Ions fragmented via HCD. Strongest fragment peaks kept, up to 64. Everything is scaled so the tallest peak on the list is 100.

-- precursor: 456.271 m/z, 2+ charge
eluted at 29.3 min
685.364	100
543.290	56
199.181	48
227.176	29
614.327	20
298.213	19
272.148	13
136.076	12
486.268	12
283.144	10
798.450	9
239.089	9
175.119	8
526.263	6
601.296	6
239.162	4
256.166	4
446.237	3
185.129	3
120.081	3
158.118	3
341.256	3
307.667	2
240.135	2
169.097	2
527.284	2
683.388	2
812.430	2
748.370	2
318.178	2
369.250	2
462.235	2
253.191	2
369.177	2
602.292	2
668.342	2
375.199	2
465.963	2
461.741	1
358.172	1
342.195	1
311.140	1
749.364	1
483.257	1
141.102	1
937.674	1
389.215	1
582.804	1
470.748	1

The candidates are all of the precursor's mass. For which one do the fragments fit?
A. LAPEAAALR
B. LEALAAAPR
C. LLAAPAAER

LLAAPAAER, labeled C. How many b and y ions does each candidate match? 3 for A, 2 for B and 12 for C.

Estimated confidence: 99%
Explained peaks: internal-AP-CO at 141.102 | internal-AP at 169.097 | y1 at 175.119 | internal-LA at 185.129 | a2 at 199.181 | b2 at 227.176 | internal-AAP at 240.135 | internal-LAA at 256.166 | y5(2+) at 272.148 | b3 at 298.213 | y6(2+) at 307.667 | a4 at 341.256 | y3-NH3 at 358.172 | internal-PAAE at 369.177 | b4 at 369.250 | y3 at 375.199 | y4 at 446.237 | y5-NH3 at 526.263 | y5 at 543.290 | y6 at 614.327 | y7-NH3 at 668.342 | y7 at 685.364 | y8 at 798.450